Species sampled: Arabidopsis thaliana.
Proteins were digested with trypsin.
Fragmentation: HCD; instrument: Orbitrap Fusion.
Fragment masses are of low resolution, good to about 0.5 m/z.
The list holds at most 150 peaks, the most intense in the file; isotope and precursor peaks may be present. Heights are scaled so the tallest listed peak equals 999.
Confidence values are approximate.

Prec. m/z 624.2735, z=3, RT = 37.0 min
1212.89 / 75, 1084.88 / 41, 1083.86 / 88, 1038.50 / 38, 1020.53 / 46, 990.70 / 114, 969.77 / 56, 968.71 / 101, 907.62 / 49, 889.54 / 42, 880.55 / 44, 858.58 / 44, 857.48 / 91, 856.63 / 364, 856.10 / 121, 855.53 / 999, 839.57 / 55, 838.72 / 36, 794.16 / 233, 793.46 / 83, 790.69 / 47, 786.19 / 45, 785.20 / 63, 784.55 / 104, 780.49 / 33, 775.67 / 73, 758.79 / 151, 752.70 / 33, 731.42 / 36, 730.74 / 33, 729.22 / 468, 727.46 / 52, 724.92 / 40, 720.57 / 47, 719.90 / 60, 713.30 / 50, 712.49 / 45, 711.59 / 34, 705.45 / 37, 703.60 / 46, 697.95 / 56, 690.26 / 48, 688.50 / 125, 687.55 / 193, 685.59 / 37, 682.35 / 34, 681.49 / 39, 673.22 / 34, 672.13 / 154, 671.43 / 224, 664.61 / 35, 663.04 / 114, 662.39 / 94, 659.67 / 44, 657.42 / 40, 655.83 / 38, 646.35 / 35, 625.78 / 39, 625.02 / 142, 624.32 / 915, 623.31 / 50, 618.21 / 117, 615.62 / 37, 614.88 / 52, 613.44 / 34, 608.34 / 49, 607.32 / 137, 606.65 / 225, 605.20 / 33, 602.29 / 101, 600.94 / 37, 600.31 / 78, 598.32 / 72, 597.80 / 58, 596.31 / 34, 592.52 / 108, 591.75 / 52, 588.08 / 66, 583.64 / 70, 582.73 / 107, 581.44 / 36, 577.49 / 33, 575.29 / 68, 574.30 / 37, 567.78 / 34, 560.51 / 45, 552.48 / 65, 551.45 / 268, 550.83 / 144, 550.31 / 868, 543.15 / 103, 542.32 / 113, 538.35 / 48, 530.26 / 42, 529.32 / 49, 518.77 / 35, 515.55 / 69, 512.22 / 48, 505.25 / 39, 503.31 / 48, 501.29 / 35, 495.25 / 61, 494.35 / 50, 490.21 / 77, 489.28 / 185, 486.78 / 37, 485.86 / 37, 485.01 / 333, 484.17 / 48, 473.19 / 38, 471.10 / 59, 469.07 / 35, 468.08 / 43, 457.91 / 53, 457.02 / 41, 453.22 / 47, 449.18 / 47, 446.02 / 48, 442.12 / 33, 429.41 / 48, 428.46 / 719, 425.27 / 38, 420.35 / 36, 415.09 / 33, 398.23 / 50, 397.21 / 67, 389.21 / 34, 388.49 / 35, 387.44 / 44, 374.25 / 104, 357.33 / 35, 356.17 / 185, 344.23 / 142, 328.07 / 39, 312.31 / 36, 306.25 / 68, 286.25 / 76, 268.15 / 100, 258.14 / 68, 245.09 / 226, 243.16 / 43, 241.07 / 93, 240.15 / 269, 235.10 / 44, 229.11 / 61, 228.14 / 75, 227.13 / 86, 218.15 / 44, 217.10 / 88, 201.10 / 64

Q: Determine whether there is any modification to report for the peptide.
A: None.

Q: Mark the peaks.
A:
- 550.31: y4
- 687.55: y5
- 344.23: y5^2+
- 855.53: y7
- 428.46: y7^2+
- 968.71: y8
- 485.01: y8^2+
- 542.32: y9^2+
- 671.43: y11^2+
- 729.22: y12^2+
- 793.46: y13^2+
- 286.25: b3
- 784.55: y13-H2O^2+
- 268.15: b3-H2O
- 969.77: y8 M+1

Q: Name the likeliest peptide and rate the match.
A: EGVEDEEDLPAHPYDR (secure)

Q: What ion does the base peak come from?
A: You are looking at y7 at m/z 855.53, which corresponds to the last 7 residues (PAHPYDR), charge 1+.

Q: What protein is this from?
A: Villin-4 (VLN4, O65570), residues 904 to 919 (other genes whose proteins hold it: 1).